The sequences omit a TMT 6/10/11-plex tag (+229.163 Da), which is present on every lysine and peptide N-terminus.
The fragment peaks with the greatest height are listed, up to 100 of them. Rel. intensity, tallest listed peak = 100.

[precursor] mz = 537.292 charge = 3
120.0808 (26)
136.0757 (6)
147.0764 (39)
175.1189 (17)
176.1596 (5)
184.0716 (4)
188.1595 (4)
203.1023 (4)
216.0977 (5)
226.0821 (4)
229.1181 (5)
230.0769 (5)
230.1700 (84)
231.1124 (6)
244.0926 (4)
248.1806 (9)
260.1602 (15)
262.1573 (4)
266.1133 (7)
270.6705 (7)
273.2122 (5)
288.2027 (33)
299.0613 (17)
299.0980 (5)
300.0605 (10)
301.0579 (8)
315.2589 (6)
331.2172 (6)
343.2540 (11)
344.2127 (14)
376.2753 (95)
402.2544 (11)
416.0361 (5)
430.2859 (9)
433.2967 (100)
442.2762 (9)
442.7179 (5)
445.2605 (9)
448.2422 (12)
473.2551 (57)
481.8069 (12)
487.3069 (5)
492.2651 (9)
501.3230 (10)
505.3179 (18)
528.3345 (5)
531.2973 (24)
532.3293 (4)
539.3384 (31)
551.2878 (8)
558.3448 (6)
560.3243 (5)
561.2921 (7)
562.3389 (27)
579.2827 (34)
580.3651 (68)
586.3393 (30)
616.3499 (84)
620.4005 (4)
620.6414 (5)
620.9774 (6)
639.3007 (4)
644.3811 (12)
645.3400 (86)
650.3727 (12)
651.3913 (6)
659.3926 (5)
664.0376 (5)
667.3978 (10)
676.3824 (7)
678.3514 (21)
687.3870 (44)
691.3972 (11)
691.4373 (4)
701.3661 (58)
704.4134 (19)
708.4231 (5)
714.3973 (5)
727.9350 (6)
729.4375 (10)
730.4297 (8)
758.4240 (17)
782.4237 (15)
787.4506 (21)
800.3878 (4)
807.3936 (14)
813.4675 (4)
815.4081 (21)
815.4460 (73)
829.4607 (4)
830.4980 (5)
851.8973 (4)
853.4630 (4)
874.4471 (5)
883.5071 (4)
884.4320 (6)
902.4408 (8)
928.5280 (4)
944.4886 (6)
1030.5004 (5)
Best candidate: NELDNSQFGK (99%)
Modified residues: only the fixed ones
Molecular formula: C64[13C]8H114N16[15N]2O23
Bond coverage: 9 of 9
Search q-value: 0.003
Order not shown by the fragments: none
Fragment annotation:
imm F	120.0808
tag ion	230.1700
b1	344.2127
y1	376.2753
y2	433.2967
a2	445.2605
b2	473.2551
a3	558.3448
y3	580.3651
b3	586.3393
y4-NH3	691.3972
b4	701.3661
y4	708.4231
b5	815.4081
a6	874.4471
b6-H2O	884.4320
b6	902.4408
b7	1030.5004

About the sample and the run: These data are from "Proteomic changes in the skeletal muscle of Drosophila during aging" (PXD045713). Species of origin: Drosophila melanogaster. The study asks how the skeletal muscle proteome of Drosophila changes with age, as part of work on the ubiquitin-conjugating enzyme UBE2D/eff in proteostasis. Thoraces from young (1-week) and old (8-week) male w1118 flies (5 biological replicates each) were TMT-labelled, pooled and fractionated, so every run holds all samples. Experimental condition: run type: fraction series; strain: w1118; material: thorax (skeletal muscle), male; mixed conditions: age 1 week and 8 weeks; fraction: 10. The proteins were cleaved with trypsin. The peptide ions were fragmented by HCD; the mass spectrometer was Orbitrap Fusion.